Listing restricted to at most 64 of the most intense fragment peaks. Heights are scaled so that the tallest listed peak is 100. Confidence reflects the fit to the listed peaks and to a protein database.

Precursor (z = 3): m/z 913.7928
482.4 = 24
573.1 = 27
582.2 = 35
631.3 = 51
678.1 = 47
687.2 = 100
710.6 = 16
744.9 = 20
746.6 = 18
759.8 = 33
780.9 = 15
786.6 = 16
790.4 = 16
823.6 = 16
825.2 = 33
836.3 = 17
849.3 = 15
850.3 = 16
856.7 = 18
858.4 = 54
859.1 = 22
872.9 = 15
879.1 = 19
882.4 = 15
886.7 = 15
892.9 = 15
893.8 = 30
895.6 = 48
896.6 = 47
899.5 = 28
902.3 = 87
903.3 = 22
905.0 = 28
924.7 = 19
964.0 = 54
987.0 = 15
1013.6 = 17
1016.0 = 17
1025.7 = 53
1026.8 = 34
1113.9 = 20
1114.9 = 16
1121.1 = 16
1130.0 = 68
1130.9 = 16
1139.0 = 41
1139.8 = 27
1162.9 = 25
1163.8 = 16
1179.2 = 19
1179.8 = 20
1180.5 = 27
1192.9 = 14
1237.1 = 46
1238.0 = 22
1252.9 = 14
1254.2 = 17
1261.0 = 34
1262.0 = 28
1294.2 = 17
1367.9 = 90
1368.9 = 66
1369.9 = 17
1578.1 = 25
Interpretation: GPLDNW(diox)VTHLSDPLHTTIIDTFSK
Chance of being right: 35%
Identified fragments: 482.4 (y4) | 687.2 (y12(2+)) | 710.6 (y6) | 744.9 (y13(2+)) | 786.6 (y20(3+)) | 823.6 (y7) | 825.2 (y21(3+)) | 836.3 (b22(3+) or y15-17(2+)) | 858.4 (b15(2+)) | 899.5 (b16-18(2+)) | 924.7 (y8) | 964.0 (y17(2+)) | 1016.0 (b18(2+)) | 1025.7 (y9) | 1026.8 (y9+i) | 1130.0 (b20(2+)) | 1179.2 (y20(2+)) | 1180.5 (b21(2+)) | 1367.9 (b12) | 1368.9 (b12+i)

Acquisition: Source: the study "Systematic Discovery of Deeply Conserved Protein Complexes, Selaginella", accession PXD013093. Taxon: Selaginella moellendorffii. Digested with trypsin. Tandem mass spectra were obtained on Orbitrap Fusion Lumos. MS2 resolution: low (0.5 m/z tolerance).